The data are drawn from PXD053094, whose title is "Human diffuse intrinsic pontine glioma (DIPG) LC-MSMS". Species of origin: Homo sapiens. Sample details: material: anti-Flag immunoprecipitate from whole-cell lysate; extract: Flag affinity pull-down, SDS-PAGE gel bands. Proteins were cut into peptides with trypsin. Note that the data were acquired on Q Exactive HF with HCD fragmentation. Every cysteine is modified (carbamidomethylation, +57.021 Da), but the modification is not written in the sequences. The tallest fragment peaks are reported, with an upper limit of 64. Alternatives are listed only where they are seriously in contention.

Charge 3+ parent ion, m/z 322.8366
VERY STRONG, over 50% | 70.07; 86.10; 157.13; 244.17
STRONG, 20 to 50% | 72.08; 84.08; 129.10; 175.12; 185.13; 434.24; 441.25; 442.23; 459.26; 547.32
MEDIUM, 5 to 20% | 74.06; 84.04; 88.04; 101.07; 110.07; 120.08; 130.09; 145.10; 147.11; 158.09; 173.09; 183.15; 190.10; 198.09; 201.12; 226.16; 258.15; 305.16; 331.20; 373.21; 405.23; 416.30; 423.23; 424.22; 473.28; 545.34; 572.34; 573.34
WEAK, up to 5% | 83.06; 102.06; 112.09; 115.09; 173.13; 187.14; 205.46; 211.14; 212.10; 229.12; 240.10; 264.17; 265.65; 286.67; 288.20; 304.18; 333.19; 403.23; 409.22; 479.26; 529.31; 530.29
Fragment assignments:
147.11: y1 +K
74.06: y1^2+
244.17: y2 +P
331.20: y3 +S
459.26: y4 +Q
572.34: y5 +L
286.67: y5^2+
198.09: b3^2+ +EQH
129.10: y1-H2O
130.09: y1-NH3
226.16: y2-H2O
441.25: y4-H2O
442.23: y4-NH3
240.10: b2-H2O
102.06: a1
70.07: imm P
84.04: imm E-H2O
84.08: imm K-NH3
86.10: imm L/I
101.07: imm Q
110.07: imm H
Peptide call: EQHLQSPK (0.90)
Molecular formula: C41H67N13O14 | Explained intensity: 52% | Bond coverage: 5 of 7 | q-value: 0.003 | Measured neutral mass: 965.488 Da | Order not shown by the fragments: E1-H3